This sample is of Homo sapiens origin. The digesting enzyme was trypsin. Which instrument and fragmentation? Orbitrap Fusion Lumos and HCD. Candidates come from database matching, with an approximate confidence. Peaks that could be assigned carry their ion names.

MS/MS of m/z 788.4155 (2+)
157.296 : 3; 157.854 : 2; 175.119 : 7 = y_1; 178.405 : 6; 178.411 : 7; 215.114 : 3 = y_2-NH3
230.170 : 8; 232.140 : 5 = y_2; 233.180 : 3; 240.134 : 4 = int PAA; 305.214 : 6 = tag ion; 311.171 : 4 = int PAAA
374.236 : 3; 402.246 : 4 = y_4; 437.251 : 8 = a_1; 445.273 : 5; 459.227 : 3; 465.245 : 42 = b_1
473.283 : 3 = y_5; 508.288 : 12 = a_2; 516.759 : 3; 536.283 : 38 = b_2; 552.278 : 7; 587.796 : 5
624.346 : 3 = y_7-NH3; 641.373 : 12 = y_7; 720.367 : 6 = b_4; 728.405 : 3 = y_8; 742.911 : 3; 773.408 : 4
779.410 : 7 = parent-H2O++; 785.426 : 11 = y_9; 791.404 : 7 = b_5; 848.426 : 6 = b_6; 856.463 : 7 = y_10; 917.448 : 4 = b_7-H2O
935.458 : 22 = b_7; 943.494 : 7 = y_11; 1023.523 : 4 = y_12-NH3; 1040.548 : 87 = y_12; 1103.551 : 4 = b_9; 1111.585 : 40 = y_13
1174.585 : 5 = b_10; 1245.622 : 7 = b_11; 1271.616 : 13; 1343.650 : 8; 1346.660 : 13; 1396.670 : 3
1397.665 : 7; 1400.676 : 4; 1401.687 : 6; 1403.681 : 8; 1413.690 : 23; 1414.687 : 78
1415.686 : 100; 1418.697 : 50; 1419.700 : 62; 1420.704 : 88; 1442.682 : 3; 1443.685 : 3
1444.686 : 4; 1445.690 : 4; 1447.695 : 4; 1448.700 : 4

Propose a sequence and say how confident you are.
#1 [+304.2071]-C[+57.0215]APSAGSPAAAVGR: very high

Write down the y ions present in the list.
y1, y2, y4, y5, y7, y8, y9, y10, y11, y12 and y13.

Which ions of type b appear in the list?
b1, b2, b4, b5, b6, b7, b9, b10 and b11.

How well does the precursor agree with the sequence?
We calculate m/z 788.4153, so the error is +0.3 ppm.

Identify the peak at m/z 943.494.
m/z 943.494 is assigned as y_11, that is, the last 11 residues (SAGSPAAAVGR), charge 1+.